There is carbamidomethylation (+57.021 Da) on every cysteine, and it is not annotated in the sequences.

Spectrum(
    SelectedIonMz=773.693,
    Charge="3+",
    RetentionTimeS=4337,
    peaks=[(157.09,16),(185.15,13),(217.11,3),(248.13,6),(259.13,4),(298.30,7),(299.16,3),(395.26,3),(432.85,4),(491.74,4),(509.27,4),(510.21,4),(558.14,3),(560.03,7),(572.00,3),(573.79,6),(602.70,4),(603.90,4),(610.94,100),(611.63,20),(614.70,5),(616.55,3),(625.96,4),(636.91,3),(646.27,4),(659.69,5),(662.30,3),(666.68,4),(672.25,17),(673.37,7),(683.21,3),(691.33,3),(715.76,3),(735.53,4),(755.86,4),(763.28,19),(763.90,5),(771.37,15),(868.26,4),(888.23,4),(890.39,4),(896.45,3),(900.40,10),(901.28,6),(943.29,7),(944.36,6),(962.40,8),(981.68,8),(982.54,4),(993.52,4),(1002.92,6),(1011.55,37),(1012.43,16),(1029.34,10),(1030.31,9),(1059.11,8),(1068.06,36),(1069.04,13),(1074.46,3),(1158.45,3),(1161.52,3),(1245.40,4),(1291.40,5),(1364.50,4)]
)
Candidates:
* ALIVCRDDMSEEEVYNFTK 0.99
PTMs: only the fixed ones
Molecular formula: C99H155N25O35S2
Calculated monoisotopic mass: 2318.0559 Da
Matched intensity: 39%
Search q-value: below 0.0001
Protein: TRAP transporter solute receptor, TAXI family (HMPREF0389_00704, D6GPT1)
Protein positions: 273-291
Measured neutral mass: 2318.057 Da
Order not fixed by the main ion series: A1-L2, C5-D8, T18-K19
Assigned peaks: 248.13 -> y(2); 395.26 -> y(3); 509.27 -> y(4); 672.25 -> y(5); 771.37 -> y(6); 900.40 -> y(7); 1029.34 -> y(8); 1158.45 -> y(9); 1245.40 -> y(10); 962.40 -> y(15)++; 1011.55 -> y(16)++; 1068.06 -> y(17)++; 185.15 -> b(2); 298.30 -> b(3); 943.29 -> b(8); 1074.46 -> b(9); 1161.52 -> b(10); 157.09 -> a(2); 673.37 -> y(5) 13C; 901.28 -> y(7) 13C

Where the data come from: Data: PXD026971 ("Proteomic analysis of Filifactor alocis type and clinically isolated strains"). The sample comes from Filifactor alocis. The sample: material: cells; medium: fastidious anaerobe agar; time: 3 days; extract: tryptic digest (PreOmics iST). Digested with trypsin. Fragmentation: HCD; instrument: Orbitrap Fusion. Fragments were measured at unit resolution, so match them within 0.5 m/z.